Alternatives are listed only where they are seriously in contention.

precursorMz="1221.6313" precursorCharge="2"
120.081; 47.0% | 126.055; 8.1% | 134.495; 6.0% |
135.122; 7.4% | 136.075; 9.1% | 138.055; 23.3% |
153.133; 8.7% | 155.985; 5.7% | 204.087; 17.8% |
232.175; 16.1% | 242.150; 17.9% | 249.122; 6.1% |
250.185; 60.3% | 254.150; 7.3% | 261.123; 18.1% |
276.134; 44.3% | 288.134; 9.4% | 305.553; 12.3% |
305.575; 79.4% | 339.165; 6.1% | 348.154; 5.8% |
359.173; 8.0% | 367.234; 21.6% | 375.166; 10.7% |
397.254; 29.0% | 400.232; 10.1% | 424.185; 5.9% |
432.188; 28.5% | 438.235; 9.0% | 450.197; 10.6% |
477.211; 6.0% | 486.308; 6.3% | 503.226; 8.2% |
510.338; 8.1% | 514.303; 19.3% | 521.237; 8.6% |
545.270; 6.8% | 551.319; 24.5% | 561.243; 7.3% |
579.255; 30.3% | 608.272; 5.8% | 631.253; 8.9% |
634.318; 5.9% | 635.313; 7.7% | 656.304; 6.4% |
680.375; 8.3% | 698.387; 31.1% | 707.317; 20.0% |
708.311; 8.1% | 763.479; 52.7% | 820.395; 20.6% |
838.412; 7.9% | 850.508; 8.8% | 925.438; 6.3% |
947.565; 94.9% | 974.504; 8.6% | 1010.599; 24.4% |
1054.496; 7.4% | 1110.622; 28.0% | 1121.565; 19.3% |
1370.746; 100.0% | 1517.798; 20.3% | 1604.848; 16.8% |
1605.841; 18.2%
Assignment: GFSGTFQLSFPYYPSPGVLFPK[Label:13C(6)] (near certain, 99%)
PTMs: a heavy SILAC label on K22
Monoisotopic mass: 2441.2403 Da
Matched intensity: 71%
Bonds covered: 12 of 21
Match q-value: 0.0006
Precursor neutral mass: 2441.248 Da
Residues whose order the peaks leave open: G1-T5, F6-L8, P11-Y12, P16-V18
Annotated peaks: 120.081 = immonium F; 135.122 = y1-H2O; 136.075 = immonium Y; 153.133 = y1; 232.175 = y2-H2O; 242.150 = int QL; 249.122 = int TF; 250.185 = y2; 254.150 = int PGV; 261.123 = int PY; 276.134 = int FQ; 339.165 = int PSPG; 348.154 = int YPS; 367.234 = int PGVL; 397.254 = y3; 424.185 = int PYY; 432.188 = b5-H2O; 438.235 = int PSPGV; 450.197 = b5; 510.338 = y4; 514.303 = int PGVLF; 521.237 = int PYYP; 551.319 = int PSPGVL; 579.255 = b6-H2O; 608.272 = int PYYPS; 707.317 = b7-H2O; 708.311 = b7-H2O isotope; 763.479 = y7; 820.395 = b8-H2O; 838.412 = b8; 850.508 = y8; 925.438 = b9; 947.565 = y9; 1054.496 = b10-H2O; 1110.622 = y10; 1370.746 = y12; 1517.798 = y13; 1604.848 = y14; 1605.841 = y14 isotope

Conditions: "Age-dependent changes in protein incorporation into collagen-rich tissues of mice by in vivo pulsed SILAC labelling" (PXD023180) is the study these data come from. The material is from Mus musculus. Conditions of this sample: treatment: pulsed SILAC heavy lysine diet. Digestion of the proteins employed trypsin. Fragmentation type: HCD.